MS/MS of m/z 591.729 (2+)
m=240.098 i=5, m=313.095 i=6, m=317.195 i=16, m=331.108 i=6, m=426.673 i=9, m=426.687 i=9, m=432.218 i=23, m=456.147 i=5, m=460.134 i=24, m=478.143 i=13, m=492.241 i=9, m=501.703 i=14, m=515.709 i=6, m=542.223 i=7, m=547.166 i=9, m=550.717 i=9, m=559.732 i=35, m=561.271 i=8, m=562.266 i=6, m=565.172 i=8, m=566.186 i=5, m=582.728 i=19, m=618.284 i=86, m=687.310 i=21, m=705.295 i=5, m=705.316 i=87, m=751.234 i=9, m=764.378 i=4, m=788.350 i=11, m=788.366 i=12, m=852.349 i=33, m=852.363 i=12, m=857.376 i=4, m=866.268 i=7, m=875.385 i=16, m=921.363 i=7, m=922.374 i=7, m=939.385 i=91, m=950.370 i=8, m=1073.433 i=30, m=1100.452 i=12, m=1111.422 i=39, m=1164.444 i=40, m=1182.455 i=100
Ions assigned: y3 +AAR at 317.195; y4 +D at 432.218; y5 +E at 561.271; y6 +G at 618.284; y7 +S at 705.316; y10(2+) +C[Carbamidomethyl]SM at 542.223; b4 at 478.143; b5 +S at 565.172; b7 +GE at 751.234; b8 +D at 866.268; y7-H2O at 687.310; b4-H2O at 460.134; b5-H2O at 547.166; p-H2O(2+) at 582.728; p at 1182.455
Call: [Formyl]-AC[Carbamidomethyl]SMSGEDAAR
Probability: 0.85
Other candidates: none in contention
Molecular formula: C43H71N15O20S2
Backbone bonds with an ion: 6 of 10
Measured neutral mass: 1181.443 Da
Stretches of unproven order: C2-M4, A9-R11

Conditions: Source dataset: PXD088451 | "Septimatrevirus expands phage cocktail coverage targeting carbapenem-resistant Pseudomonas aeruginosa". The proteins underwent trypsin digestion. The experiment used timsTOF HT as its mass spectrometer.